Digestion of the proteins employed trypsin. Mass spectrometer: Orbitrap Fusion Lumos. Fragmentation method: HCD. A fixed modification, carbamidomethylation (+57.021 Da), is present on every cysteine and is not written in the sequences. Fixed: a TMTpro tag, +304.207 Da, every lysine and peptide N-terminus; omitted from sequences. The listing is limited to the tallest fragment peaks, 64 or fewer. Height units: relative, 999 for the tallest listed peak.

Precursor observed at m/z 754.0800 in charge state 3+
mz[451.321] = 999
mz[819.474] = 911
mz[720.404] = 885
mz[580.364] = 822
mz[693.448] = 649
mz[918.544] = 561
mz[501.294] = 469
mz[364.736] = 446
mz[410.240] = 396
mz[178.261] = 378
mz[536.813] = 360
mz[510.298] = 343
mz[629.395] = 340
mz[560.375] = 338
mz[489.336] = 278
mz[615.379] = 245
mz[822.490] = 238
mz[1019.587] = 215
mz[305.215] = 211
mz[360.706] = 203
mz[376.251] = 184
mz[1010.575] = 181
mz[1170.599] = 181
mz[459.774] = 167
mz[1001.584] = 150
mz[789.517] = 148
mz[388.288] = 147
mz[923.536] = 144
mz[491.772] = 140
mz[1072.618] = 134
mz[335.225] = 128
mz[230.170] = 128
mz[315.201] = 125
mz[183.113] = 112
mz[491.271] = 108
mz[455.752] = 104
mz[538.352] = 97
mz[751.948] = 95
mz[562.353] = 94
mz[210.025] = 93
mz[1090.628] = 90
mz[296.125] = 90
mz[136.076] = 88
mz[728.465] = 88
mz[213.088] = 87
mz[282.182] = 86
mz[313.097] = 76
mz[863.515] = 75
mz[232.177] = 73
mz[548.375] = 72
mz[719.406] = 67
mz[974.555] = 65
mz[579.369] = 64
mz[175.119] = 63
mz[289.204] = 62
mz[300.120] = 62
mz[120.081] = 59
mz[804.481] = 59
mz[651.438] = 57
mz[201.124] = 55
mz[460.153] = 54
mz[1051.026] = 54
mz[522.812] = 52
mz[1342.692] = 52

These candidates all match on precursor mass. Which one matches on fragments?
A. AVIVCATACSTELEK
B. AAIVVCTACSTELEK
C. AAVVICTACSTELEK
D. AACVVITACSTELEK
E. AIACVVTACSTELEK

Which one? E, AIACVVTACSTELEK. Tally of matched b and y ions: 12 for A, 13 for B, 12 for C, 12 for D and 16 for E.

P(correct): 99%
Explained peaks:
- internal VT-H2O, 183.11
- internal VT, 201.12
- tag ion, 305.22
- b1, 376.25
- y1, 451.32
- b2, 489.34
- b3, 560.38
- y2-H2O, 562.35
- y2, 580.36
- y3, 693.45
- b4, 720.40
- y4-H2O, 804.48
- b5, 819.47
- y4, 822.49
- b6, 918.54
- y5, 923.54
- b7-H2O, 1001.58
- y6, 1010.58
- b7, 1019.59
- b8-H2O, 1072.62
- b8, 1090.63
- y7, 1170.60
- y9, 1342.69